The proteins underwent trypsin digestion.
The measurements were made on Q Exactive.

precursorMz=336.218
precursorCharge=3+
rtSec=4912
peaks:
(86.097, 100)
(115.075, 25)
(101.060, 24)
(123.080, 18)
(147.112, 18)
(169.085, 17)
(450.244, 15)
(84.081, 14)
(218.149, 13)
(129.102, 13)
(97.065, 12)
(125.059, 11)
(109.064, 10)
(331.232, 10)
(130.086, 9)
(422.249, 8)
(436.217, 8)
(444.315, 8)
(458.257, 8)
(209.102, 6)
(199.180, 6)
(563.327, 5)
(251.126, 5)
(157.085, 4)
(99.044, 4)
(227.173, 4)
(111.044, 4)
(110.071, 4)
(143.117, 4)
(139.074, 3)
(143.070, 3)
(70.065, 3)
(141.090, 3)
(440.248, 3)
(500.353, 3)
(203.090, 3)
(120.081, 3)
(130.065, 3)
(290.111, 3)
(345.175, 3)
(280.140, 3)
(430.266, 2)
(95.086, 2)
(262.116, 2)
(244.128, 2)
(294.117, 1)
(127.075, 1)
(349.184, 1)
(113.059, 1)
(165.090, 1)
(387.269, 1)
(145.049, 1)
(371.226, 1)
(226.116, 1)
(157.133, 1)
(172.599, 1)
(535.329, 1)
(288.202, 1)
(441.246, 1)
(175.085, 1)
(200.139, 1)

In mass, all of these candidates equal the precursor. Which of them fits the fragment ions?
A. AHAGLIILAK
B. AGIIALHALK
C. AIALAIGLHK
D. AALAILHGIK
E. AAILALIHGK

Answer: A
Matching the b and y ions to the spectrum gives 9 for A, 2 for B, 1 for C, 1 for D and 1 for E.

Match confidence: 99%
Peaks accounted for: y1 (147.112); y2 (218.149); y3 (331.232); y4 (444.315); b2 (209.102); b3 (280.140); b4^2 (169.085); b5 (450.244); b6 (563.327); y1-H2O (129.102); y1-NH3 (130.086); y2-H2O (200.139); a5 (422.249); a6 (535.329); internal LI-CO (199.180); internal LI (227.173); immonium K-NH3 (84.081); immonium L/I (86.097); immonium H (110.071)